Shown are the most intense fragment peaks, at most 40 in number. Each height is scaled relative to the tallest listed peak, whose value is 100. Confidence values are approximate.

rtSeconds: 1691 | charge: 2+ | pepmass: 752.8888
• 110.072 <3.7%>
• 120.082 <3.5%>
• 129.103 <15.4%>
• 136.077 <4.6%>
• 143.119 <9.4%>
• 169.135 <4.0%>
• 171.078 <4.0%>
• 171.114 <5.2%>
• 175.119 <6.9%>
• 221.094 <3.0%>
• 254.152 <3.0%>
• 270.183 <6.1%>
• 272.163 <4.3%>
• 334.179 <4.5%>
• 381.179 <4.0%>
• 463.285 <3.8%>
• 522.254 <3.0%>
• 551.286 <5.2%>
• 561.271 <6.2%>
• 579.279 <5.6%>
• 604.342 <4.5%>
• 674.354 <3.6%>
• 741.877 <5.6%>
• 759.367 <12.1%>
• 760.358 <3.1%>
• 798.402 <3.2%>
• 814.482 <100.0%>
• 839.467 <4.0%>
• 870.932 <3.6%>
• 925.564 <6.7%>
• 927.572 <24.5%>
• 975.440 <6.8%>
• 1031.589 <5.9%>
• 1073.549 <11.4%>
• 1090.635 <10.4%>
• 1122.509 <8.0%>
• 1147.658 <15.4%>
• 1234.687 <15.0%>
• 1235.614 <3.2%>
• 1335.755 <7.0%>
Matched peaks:
immonium F	120.082
a2	129.103
y1	175.119
b3	270.183
y7	759.367
y9	975.440
y10	1122.509
Assignment: GVIIFTDPDSVGER
Estimated probability: 90%
Other possibilities: none found
Modifications: none; Theoretical neutral mass: 1503.7569 Da; Intensity explained: 16%; Bonds covered: 5 of 13; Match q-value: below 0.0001; Protein: Ribonuclease M5 (rnmV, A0A8S0XUZ1); Residues: 50-63
Further peaks fit a co-eluting peptide: GITSGYLPLSATAVR/2 at m/z 753.42, with b2 171.114, b3 272.163, b6 579.279, y6 604.342, y8 814.482, y9 927.572, y10 1090.635, y11 1147.658, y12 1234.687

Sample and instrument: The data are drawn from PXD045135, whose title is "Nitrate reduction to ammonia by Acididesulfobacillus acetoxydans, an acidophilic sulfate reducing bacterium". Organism(s): Acididesulfobacillus acetoxydans. The protein sample was treated with trypsin for digestion. Data were collected with HCD fragmentation on Orbitrap Exploris 480.